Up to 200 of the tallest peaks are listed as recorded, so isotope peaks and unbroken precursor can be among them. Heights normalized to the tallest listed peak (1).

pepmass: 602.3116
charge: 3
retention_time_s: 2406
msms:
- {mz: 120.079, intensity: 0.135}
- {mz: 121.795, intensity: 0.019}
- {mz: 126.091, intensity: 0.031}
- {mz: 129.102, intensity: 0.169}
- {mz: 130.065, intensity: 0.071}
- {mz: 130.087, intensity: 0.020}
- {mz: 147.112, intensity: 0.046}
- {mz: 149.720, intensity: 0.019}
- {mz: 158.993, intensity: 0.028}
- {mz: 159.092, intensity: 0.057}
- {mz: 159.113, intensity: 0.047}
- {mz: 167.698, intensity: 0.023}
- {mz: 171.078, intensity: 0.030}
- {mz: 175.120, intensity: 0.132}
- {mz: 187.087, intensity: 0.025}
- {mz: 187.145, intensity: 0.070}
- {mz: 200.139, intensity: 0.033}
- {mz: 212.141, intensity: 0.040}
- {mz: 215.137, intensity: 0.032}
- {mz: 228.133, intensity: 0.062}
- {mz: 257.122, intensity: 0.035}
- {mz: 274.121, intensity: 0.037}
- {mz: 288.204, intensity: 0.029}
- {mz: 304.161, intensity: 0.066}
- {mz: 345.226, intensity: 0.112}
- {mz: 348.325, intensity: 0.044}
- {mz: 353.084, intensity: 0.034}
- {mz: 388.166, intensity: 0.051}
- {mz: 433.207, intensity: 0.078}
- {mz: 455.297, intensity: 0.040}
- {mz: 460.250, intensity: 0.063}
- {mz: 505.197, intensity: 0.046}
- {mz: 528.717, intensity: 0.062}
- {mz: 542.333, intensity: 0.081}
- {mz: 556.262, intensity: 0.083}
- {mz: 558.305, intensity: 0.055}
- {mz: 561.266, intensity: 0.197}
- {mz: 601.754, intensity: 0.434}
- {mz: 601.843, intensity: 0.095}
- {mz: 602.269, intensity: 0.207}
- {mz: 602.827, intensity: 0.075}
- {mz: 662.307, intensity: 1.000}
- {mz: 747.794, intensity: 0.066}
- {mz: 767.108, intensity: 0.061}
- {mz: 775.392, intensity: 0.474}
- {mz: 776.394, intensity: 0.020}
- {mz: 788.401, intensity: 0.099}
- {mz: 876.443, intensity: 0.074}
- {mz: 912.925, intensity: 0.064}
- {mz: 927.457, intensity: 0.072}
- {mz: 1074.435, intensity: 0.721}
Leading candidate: KVQVSWNSTITQEER [99%]
Molecular formula: C77H125N23O27
Mass error: +0.8 ppm
Matched intensity: 43%
Bond coverage: 9 of 14
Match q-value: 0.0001
From protein: P-type sodium-transporting ATPase4 (ATP4, A0A143ZZK9)
Location: 673-687
Organism: Plasmodium falciparum
Residues whose order the peaks leave open: K1-V4, W6-S8
Explained peaks: 175.12 is y1, 304.16 is y2, 433.21 is y3, 561.27 is y4, 662.31 is y5, 775.39 is y6, 876.44 is y7, 455.30 is b4, 542.33 is b5, 187.15 is internal-TI-CO, 200.14 is internal-VQ-CO, 215.14 is internal-TI, 228.13 is internal-VQ, 274.12 is internal-SW, 159.09 is W immonium, 776.39 is y6 iso1

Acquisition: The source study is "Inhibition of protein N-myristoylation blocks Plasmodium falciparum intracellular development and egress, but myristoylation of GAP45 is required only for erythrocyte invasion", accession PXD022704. Sample species: Plasmodium falciparum 3D7. The study tests how inhibiting N-myristoyltransferase with IMP-1002 during schizogony affects protein myristoylation in synchronized blood-stage Plasmodium falciparum. Parasites were metabolically labelled with the myristic acid analogue YnMyr for 11 hours (34 to 45 hours post-invasion) in the presence of IMP-1002 or DMSO. Labelled proteins were click-tagged, enriched on neutravidin and quantified label-free, with 3 biological replicates each injected 3 times. Sample details: strain: 3D7; material: schizont-stage parasites (saponin-lysed infected erythrocytes); treatment: vehicle (DMSO); time: 11 hours labelling, 34 to 45 hours post-invasion; medium: RPMI 1640 with Albumax II; extract: YnMyr-labelled proteins, neutravidin enriched. The protease used was trypsin. The spectra were recorded on Q Exactive.